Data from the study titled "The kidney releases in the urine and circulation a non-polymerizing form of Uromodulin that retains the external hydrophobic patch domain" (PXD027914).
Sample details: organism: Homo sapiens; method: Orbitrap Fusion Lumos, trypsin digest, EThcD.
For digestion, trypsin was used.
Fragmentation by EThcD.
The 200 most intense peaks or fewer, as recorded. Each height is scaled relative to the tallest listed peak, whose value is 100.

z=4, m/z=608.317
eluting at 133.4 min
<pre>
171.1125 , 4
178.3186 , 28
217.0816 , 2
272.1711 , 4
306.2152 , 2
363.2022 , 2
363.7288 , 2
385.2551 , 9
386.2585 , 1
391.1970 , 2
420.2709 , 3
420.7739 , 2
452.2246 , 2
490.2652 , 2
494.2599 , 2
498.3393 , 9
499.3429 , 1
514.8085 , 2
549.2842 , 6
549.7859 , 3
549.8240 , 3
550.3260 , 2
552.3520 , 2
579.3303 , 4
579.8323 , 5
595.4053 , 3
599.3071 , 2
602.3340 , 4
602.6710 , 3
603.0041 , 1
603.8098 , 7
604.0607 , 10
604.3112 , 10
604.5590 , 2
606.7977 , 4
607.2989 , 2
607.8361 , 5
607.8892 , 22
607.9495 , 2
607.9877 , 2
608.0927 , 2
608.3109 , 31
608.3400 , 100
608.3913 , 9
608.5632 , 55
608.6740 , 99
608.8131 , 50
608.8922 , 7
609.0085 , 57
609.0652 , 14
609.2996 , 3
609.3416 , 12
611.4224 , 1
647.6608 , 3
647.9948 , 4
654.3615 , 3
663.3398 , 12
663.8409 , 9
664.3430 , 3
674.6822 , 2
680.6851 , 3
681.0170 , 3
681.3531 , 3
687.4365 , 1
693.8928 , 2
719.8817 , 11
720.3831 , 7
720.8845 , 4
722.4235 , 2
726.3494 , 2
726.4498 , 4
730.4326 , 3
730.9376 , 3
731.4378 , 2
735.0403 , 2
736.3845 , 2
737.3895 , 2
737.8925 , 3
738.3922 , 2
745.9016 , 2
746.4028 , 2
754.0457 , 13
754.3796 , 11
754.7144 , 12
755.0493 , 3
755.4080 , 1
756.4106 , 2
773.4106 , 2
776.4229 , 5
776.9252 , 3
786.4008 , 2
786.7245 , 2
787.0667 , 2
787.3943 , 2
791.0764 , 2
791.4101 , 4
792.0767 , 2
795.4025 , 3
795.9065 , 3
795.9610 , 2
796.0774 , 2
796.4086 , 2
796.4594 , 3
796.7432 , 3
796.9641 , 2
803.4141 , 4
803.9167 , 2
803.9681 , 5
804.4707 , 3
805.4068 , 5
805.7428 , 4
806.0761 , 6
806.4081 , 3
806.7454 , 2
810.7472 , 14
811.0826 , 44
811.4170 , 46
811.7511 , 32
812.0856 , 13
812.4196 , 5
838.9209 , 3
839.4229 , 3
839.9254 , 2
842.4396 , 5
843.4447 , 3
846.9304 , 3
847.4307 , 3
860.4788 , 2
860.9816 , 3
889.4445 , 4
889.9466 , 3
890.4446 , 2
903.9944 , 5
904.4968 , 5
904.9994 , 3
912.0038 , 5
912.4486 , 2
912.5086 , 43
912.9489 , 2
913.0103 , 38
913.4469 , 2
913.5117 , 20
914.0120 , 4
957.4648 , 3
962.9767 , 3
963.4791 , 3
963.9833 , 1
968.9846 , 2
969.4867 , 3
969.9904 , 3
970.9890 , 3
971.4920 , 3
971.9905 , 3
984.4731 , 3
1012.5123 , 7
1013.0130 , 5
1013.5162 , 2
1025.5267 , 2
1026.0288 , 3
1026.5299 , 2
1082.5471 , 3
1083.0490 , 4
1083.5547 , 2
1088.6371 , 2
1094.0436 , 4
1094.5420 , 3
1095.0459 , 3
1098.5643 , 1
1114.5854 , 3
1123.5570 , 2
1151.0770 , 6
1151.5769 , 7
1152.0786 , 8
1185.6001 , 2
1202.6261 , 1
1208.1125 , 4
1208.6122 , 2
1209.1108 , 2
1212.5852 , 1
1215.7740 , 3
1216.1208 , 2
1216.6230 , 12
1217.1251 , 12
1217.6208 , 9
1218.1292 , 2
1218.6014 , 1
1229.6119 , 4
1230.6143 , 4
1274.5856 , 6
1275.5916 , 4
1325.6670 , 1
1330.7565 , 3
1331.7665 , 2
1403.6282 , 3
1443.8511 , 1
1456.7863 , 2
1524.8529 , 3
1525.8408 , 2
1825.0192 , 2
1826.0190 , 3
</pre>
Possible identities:
1. GLGYVFTSDTDTEVIAHLLNHK | 0.90
Modifications: none; Chemical formula: C109H168N28O35; Bonds covered: 16 of 21; Neutral mass: 2429.239 Da
Labelled peaks:
parent^4+ 13C 608.5632
parent^4+ 13C2 608.8131
parent^4+ 608.3109
parent^4+ 13C3 609.0652
parent^3+ 810.7472
y20^3+ 754.0457
y20^3+ 13C2 754.7144
y20^3+ 13C 754.3796
parent-NH3^4+ 604.0607
parent-NH3^4+ 13C 604.3112
c21^2+ 13C2 1152.0786
parent-H2O^4+ 603.8098
c21^2+ 13C 1151.5769
z18^2+ 1012.5123
c21^2+ 1151.0770
c12 1274.5856
z18^2+ 13C 1013.0130
c8 842.4396
z10^2+ 13C 579.8323
y17^3+ 13C 647.9948
b2 171.1125
c20^2+ 13C 1083.0490
z19^2+ 1094.0436
z10^2+ 579.3303
c12 13C 1275.5916
z16^2+ 889.4445
c20^2+ 1082.5471
z19^2+ 13C2 1095.0459
z15^2+ 838.9209
c19^2+ 13C 1026.0288
c18^2+ 13C2 969.9904
y15^2+ 846.9304
y18^3+ 13C2 681.3531
c13 1403.6282
z17^2+ 962.9767
z16^2+ 13C 889.9466
y18^3+ 13C 681.0170
y20^3+ 13C3 755.0493
y15^2+ 13C 847.4307
c9 957.4648
z19^2+ 13C 1094.5420
c6 654.3615
c8 13C 843.4447
z15^2+ 13C 839.4229
c18^2+ 13C 969.4867
z17^2+ 13C 963.4791
y18^3+ 680.6851
y17^3+ 647.6608
z13^2+ 737.8925
z13^2+ 13C 738.3922
z21^3+ 786.4008
z18^2+ 13C2 1013.5162
b4 391.1970
c19^2+ 1025.5267
c20^2+ 13C2 1083.5547
z9^2+ 514.8085
b5 490.2652
y13^2+ 13C 746.4028
c19^2+ 13C2 1026.5299
c17^2+ 912.4486
z15^2+ 13C2 839.9254
c17^2+ 13C2 913.4469
c17^2+ 13C 912.9489
y19^3+ 735.0403
a4 363.2022
c18^2+ 968.9846
z16^2+ 13C2 890.4446
parent-NH3^4+ 13C2 604.5590
y13^2+ 745.9016
c7 755.4080
z17^2+ 13C2 963.9833